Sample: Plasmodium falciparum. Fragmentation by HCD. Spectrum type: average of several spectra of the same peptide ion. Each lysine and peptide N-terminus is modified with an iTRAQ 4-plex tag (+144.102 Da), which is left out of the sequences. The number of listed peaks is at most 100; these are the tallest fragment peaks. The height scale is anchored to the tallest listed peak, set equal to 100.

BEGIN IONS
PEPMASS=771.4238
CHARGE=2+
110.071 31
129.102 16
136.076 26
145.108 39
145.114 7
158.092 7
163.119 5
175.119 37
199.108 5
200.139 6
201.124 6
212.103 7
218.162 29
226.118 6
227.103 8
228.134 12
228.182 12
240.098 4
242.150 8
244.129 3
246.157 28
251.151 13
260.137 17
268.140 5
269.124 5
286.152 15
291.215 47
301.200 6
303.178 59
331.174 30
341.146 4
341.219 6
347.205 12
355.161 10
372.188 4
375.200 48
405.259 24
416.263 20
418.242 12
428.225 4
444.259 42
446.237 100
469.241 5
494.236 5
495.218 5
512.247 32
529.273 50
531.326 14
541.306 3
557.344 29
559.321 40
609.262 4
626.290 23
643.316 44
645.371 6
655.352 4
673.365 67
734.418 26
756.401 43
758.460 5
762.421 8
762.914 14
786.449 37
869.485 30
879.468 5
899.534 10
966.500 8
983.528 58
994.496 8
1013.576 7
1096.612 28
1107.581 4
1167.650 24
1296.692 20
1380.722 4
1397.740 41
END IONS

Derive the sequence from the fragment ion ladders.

Precursor: m/z 771.4238; charge: 2+; neutral mass: 1540.833 Da.

Start at 19.018 (water plus a proton) and follow the y series from the C-terminus:
y1 175.119: +156.101 = R
y2 303.178: +128.059 = Q
y4 529.273: +226.095 = maybe E + P; order not shown
y5 643.316: +114.043 = N
y6 756.401: +113.085 = L/I
y7 869.485: +113.084 = L/I
y8 983.528: +114.043 = N
y9 1096.612: +113.084 = L/I
y10 1167.650: +71.038 = A
y11 1296.692: +129.042 = E
Mass difference, last y ion to MH+: 245.15 = T with the terminal +144.10

With a proton (1.007) as the starting point, the b ladder from the N-terminus reads:
b1 246.157: +245.150 = T with the terminal +144.10
b2 375.200: +129.043 = E
b3 446.237: +71.037 = A
b4 559.321: +113.084 = L/I
b5 673.365: +114.044 = N
b6 786.449: +113.084 = L/I
b7 899.534: +113.085 = L/I
b8 1013.576: +114.042 = N

From these steps alone: TEALNLLN[gap 226.095]QR. L stands for leucine or isoleucine, which have the same mass.

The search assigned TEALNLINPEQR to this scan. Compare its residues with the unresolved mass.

- PE: calculated 226.095, observed 226.095
The whole peptide comes to 1540.833 Da, against 1540.833 measured.

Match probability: 99%
Peak annotations: 175.119 (y1); 303.178 (y2); 529.273 (y4); 643.316 (y5); 756.401 (y6); 869.485 (y7); 983.528 (y8); 1096.612 (y9); 1167.650 (y10); 1296.692 (y11); 246.157 (b1); 375.200 (b2); 446.237 (b3); 559.321 (b4); 673.365 (b5); 786.449 (b6); 899.534 (b7); 1013.576 (b8); 158.092 (y1-NH3); 286.152 (y2-NH3); 512.247 (y4-NH3); 626.290 (y5-NH3); 966.500 (y8-NH3); 428.225 (b3-H2O); 541.306 (b4-H2O); 655.352 (b5-H2O); 218.162 (a1); 347.205 (a2); 418.242 (a3); 531.326 (a4); 645.371 (a5); 758.460 (a6); 762.421 (precursor-H2O^2); 762.914 (precursor-NH3^2); 199.108 (internal PE-CO); 200.139 (internal LN-CO); 212.103 (internal NP); 227.103 (internal PE); 228.134 (internal LN); 341.146 (internal NPE); 341.219 (internal LNL); 355.161 (internal PEQ); 145.108 (intact tag)